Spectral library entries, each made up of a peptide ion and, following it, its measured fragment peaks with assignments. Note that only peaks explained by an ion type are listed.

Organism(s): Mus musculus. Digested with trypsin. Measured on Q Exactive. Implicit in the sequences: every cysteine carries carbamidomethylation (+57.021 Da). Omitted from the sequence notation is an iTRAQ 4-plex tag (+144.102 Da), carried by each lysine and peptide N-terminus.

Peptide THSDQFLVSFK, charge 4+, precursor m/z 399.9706
  101.071 7% "imm Q"
  110.071 10% "imm H"
  120.081 100% "imm F"
  145.108 12% "tag ion"
  192.111 3% "b2++"
  246.155 4% "b1"
  284.136 4% "b4-H2O++"
  291.215 45% "y1"
  293.141 14% "b4++"
  348.655 6% "b5-NH3++"
  355.220 5% "a2"
  357.170 35% "b5++"
  365.206 5% "b2-H2O"
  383.216 33% "b2"
  430.704 4% "b6++"
  438.283 19% "y2"
  525.315 22% "y3"
  567.266 3% "b4-H2O"
  585.275 26% "b4"
  685.342 3% "a5"
  713.333 27% "b5"
  832.409 3% "a6"
  860.398 6% "b6"
How sure: 99%

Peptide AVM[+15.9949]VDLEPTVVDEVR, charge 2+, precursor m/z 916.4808
  145.108 70% "tag ion"
  158.093 10% "y1-NH3"
  175.119 56% "y1"
  181.097 12% "internal PT-H2O"
  188.150 29% "a1"
  199.108 14% "internal PT"
  201.123 10% "internal TV"
  216.146 94% "b1"
  274.187 58% "y2"
  280.166 13% "internal PTV-H2O"
  287.221 24% "a2"
  298.176 14% "internal PTV"
  315.214 100% "b2"
  397.244 9% "internal PTVV"
  403.230 59% "y3"
  512.270 12% "internal PTVVD"
  518.257 9% "y4"
  896.481 8% "y8-H2O"
  897.469 11% "y8-NH3"
  914.494 74% "y8"
  1043.540 11% "y9"
  1156.620 100% "y10"
  1254.627 10% "y11-NH3"
  1271.647 54% "y11"
  1370.713 13% "y12"
How sure: 99%

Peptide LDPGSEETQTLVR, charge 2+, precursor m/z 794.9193
  145.109 32% "tag ion"
  155.081 2% "internal PG"
  158.092 3% "y1-NH3"
  175.119 18% "y1"
  230.198 9% "a1"
  258.193 10% "b1"
  274.187 3% "y2"
  371.157 4% "internal PGSE"
  373.220 44% "b2"
  387.269 3% "y3"
  488.319 3% "y4"
  500.199 4% "internal PGSEE"
  717.425 11% "y6"
  846.467 8% "y7"
  975.513 4% "y8"
  1062.535 5% "y9"
  1119.560 11% "y10"
  1198.607 7% "y11-H2O"
  1216.614 100% "y11"
  1331.638 7% "y12"
How sure: 99%

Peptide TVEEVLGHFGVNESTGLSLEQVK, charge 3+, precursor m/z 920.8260
  110.071 74% "imm H"
  120.081 9% "imm F"
  145.108 17% "tag ion"
  167.093 17% "internal GH-CO"
  173.128 6% "internal LS-CO"
  195.088 10% "internal GH"
  201.123 8% "internal LS"
  218.162 14% "a1"
  240.098 4% "internal EQ-H2O"
  244.093 7% "internal NE"
  246.157 22% "b1"
  257.139 4% "internal HF-CO"
  258.109 4% "internal EQ"
  285.134 6% "internal HF"
  291.215 69% "y1"
  308.172 4% "internal LGH"
  330.166 5% "internal SLE"
  342.156 7% "internal GHF"
  345.226 13% "b2"
  358.160 5% "internal VEE"
  390.283 36% "y2"
  446.273 4% "a3"
  474.268 30% "b3"
  500.333 8% "y3-H2O"
  501.315 22% "y3-NH3"
  505.276 30% "b8++"
  518.343 14% "y3"
  575.318 9% "a4"
  578.811 8% "b9++"
  603.311 100% "b4"
  607.321 26% "b10++"
  629.375 7% "y4-H2O"
  647.386 20% "y4"
  656.856 5% "b11++"
  674.385 9% "a5"
  684.369 5% "b5-H2O"
  702.380 69% "b5"
  713.877 7% "b12++"
  760.469 13% "y5"
  778.398 6% "b13++"
  815.465 23% "b6"
  847.502 20% "y6"
  872.486 46% "b7"
  960.585 5% "y7"
  981.551 5% "a8"
  1009.545 5% "b8"
  1118.654 6% "y9"
  1205.685 7% "y10"
How sure: 99%